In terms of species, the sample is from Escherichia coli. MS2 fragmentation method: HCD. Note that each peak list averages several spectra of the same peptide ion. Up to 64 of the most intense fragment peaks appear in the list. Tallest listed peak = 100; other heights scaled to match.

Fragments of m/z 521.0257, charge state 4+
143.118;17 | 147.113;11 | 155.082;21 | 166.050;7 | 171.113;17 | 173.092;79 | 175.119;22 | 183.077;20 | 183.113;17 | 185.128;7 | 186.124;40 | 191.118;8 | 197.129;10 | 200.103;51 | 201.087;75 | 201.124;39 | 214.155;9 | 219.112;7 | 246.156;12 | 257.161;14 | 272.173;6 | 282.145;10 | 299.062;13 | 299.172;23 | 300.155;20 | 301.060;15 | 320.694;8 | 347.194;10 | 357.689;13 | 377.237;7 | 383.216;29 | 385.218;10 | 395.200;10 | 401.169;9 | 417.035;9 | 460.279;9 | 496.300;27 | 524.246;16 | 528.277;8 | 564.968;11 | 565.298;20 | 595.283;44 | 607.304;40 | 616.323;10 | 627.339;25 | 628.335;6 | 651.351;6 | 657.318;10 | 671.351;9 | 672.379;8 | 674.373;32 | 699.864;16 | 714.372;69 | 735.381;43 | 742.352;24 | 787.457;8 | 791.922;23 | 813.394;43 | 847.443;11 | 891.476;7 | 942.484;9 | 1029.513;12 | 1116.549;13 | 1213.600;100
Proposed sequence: AQVAQ[Deamidated]IAGKPSSEVSMIHAR
Match probability: 65%
Could also be: AQ[Deamidated]VAQIAGKPSSEVSMIHAR 30%
The doubt is over which residue is modified.
Protein match: Osmotically-inducible putative lipoprotein OsmE (osmE, P0ADB1)
Residues: 46-65
Fragment assignments, assuming the first: y1 (175.119), y2 (246.156), y3 (383.216), y4 (496.300), y5 (627.339), y6 (714.372), y6^2 (357.689), y8 (942.484), y9 (1029.513), y10 (1116.549), y11 (1213.600), y11^2 (607.304), y12^2 (671.351), y13^2 (699.864), y14^2 (735.381), y15^2 (791.922), b2 (200.103), b3 (299.172), y16-18^2 (847.443), b2-17 (183.077), b3-17 (282.145), internal-VA-28 (143.118), internal-VA (171.113), internal-AQ[Deamidated]-28 (173.092), internal-IA (185.128), internal-GK (186.124), internal-AQ[Deamidated] (201.087), internal-AGK (257.161), internal-VAQ[Deamidated] (300.155), internal-PSSE (401.169), y5+i (628.335)